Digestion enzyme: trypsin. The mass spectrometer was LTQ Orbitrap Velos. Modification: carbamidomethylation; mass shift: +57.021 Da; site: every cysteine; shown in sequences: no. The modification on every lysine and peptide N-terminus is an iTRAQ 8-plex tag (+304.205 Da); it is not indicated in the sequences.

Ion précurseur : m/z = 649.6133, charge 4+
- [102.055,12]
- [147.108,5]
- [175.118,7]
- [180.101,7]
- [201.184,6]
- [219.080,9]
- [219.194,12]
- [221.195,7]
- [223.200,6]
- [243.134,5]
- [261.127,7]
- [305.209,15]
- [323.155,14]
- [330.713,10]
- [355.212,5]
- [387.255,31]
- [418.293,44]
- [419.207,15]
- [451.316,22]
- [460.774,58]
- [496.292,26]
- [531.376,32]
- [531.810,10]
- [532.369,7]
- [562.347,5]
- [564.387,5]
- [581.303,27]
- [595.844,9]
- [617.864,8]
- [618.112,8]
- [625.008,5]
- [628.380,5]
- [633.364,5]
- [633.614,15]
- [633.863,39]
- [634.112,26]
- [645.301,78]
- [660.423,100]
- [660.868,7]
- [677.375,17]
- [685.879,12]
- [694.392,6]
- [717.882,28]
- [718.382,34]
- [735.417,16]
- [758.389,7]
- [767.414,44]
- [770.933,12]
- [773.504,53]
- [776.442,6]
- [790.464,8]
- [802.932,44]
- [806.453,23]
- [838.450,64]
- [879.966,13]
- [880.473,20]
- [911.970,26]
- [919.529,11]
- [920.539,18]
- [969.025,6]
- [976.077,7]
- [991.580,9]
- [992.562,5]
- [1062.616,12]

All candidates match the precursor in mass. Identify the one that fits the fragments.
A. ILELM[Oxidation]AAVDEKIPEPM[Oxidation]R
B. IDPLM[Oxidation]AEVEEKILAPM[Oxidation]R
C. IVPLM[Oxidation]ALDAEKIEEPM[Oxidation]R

A; ILELM[Oxidation]AAVDEKIPEPM[Oxidation]R.

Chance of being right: 99%
Assignments:
660.42: b3
645.30: y5
838.45: y12²⁺
773.50: b4
767.41: y10²⁺
802.93: y11²⁺
418.29: b1
633.86: precursor-CH4SO⁴⁺+i
718.38: y9²⁺+i
531.38: b2
717.88: y9²⁺
581.30: y5-CH4SO
911.97: y13²⁺
634.11: precursor-CH4SO⁴⁺+2i
806.45: y12-CH4SO²⁺
880.47: y13-CH4SO²⁺+i
920.54: b5
677.38: int. DEK
735.42: y10-CH4SO²⁺
633.61: precursor-CH4SO⁴⁺
419.21: y3
323.16: y5²⁺
879.97: y13-CH4SO²⁺
770.93: y11-CH4SO²⁺
102.06: E immonium
685.88: y9-CH4SO²⁺
1062.62: b7
919.53: b11²⁺
219.08: int. M[Oxidation]A
991.58: b6
595.84: y7²⁺
790.46: int. DEKI
758.39: y6
261.13: int. LM[Oxidation]
976.08: b12²⁺
175.12: y1
776.44: int. VDEK
243.13: int. LE
562.35: int. EK